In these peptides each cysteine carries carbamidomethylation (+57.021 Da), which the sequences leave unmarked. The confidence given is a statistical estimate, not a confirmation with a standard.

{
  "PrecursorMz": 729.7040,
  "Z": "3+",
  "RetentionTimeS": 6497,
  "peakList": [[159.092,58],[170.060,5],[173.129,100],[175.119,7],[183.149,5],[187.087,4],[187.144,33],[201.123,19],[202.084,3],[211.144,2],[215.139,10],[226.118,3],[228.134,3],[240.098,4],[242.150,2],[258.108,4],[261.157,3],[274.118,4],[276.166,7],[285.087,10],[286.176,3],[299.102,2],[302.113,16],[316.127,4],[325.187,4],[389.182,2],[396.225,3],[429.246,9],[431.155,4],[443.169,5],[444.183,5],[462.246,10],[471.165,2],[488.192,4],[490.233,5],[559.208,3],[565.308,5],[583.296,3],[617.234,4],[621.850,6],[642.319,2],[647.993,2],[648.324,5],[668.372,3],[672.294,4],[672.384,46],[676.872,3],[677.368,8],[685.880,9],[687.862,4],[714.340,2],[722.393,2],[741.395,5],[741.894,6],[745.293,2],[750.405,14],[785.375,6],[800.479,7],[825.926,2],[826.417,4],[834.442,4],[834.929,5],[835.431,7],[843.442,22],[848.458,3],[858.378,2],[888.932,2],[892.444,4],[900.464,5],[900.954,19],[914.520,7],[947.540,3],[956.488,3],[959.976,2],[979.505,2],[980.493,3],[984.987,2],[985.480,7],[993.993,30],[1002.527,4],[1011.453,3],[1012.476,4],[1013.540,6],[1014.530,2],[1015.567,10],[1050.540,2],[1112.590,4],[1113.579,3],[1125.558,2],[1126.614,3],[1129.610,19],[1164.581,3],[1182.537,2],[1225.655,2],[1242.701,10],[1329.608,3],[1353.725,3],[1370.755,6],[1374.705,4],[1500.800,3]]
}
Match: TVWDWEQLNTNKPIWTR (99%)
Modifications: none
Theoretical neutral mass: 2186.0909 Da
Explained intensity: 70%
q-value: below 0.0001
Protein match: Histidine kinase/HSP90-like ATPase domain-containing protein (NEMVEDRAFT_v1g181671, A7RT97)
Taxon: Nematostella vectensis
Order not shown by the fragments: T1-V2, P13-I14
Marked peaks: W immonium (159.092), a2 (173.129), y1 (175.119), PI-28 internal (183.149), b2 (201.123), PI internal (211.144), LN internal (228.134), EQ-18 internal (240.098), QL internal (242.150), EQ internal (258.108), WD-28 internal (274.118), y2 (276.166), WD internal (302.113), WE internal (316.127), DWE internal (431.155), y3 (462.246), WDW internal (488.192), y9(2+) (565.308), WDWE internal (617.234), y10(2+) (621.850), y5 (672.384), y11-18(2+) (676.872), y11-17(2+) (677.368), y11(2+) (685.880), y12-18(2+) (741.395), y12-17(2+) (741.894), y12(2+) (750.405), y6 (800.479), y13-18(2+) (834.442), y13-17(2+) (834.929), y13-17(2+) 13C (835.431), y13(2+) (843.442), y14-17(2+) (892.444), y14(2+) (900.954), y7 (914.520), y15-18(2+) (984.987), y15-17(2+) (985.480), y15(2+) (993.993), y8 (1015.567), y9-17 (1112.590), y9 (1129.610), y10 (1242.701), y11-17 (1353.725), y11 (1370.755)
Likely co-fragmented peptide: TLAMANFHLPGDAGFPLNAMYQKPANK/4 at m/z 730.12, with b2 (215.139), y2 (261.157), b3 (286.176), y4 (429.246), y7 (848.458), y8 (979.505), y9 (1050.540), y10 (1164.581)

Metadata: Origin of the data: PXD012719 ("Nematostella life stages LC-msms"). The sample under study is from Nematostella vectensis. The digesting enzyme was trypsin. Instrument: Q Exactive, HCD.